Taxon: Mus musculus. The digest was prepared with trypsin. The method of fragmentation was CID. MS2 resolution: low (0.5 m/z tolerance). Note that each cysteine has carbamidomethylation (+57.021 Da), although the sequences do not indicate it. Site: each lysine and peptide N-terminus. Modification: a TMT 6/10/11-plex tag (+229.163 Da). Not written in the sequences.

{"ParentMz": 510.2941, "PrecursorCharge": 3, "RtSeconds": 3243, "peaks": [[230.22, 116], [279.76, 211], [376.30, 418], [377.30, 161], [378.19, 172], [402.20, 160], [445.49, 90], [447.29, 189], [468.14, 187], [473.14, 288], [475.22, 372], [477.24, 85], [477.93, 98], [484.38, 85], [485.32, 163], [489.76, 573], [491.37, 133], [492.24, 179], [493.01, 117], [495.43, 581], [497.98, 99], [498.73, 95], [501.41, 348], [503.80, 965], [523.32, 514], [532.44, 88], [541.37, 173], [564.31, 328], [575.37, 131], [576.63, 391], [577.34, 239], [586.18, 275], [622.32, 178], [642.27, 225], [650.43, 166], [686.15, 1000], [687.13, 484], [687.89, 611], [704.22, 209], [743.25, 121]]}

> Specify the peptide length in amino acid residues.
Peptide length = 8 residues.

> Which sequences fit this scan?
GDRYWVFK
Chance of being right: 0.99

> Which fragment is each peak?
b3^2+ 279.76, y1 376.30, b2 402.20, b6^2+ 503.80, y2 523.32, b3-NH3 541.37, y6^2+ 564.31, b7^2+ 577.34, y3 622.32

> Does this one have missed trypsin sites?
It contains 1, located after R3.

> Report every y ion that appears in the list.
y1, y2, y3 and y6.

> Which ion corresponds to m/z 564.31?
The peak at m/z 564.31 is y6^2+: the last 6 residues (RYWVFK), charge 2+.

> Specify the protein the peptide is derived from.
Matrix metalloproteinase-17 (Mmp17, Q9R0S3), residues 406 to 413.